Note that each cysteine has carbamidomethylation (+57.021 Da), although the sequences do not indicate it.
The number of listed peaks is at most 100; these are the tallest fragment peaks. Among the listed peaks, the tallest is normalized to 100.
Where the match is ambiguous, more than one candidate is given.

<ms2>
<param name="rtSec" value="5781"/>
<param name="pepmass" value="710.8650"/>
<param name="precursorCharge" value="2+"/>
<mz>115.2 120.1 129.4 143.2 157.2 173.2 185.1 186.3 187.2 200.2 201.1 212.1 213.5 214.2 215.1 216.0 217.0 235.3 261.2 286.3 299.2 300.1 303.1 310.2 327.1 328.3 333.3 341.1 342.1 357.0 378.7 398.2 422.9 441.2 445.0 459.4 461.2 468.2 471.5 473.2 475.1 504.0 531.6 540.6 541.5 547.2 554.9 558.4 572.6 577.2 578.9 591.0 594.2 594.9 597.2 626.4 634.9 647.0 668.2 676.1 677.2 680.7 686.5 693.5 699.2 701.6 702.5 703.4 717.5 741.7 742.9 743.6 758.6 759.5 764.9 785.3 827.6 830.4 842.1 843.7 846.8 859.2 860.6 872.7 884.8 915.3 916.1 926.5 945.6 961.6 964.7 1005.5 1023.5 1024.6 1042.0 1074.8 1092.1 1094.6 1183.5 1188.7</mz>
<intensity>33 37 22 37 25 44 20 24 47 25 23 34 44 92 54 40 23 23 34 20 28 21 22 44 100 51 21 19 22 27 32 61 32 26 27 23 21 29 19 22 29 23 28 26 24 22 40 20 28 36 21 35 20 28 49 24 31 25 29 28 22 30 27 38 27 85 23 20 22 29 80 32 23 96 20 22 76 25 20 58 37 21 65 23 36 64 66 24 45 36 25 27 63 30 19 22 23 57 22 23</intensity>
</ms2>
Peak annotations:
y4 547.2
y7 +TPD 860.6
y8 +Y 1023.5
y9 +A 1094.6
b1 +(+43.01)-V 143.2
b2 +A 214.2
b3 +L 327.1
b4 +A 398.2
b9 961.6
y1-H2O 157.2
y8-H2O 1005.5
a1 115.2
a2 186.3
a3 299.2
y6 or b7 759.5
y8 isotope 1024.6
Potential peptides: {"(+43.01)-VALAYTPDSVWR": "90%"}
Modifications: carbamylation on the N-terminus; Calculated monoisotopic mass: 1419.7147 Da; Cleavages seen: 7 of 11; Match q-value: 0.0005; Neutral mass: 1419.715 Da; Order not fixed by the main ion series: T6-D8, V10-R12

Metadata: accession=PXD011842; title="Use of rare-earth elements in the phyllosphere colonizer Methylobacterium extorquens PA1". Sample origin: Methylorubrum extorquens PA1. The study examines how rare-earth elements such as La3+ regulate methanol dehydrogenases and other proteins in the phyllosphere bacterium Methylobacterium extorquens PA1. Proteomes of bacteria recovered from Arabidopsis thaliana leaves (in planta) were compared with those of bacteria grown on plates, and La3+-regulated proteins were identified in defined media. Experimental condition: strain: PA1; material: bacterial cells. The peptides result from digestion with trypsin. MS instrument: Orbitrap Fusion | fragmentation: HCD. Expect fragment mass errors of up to 0.5 m/z.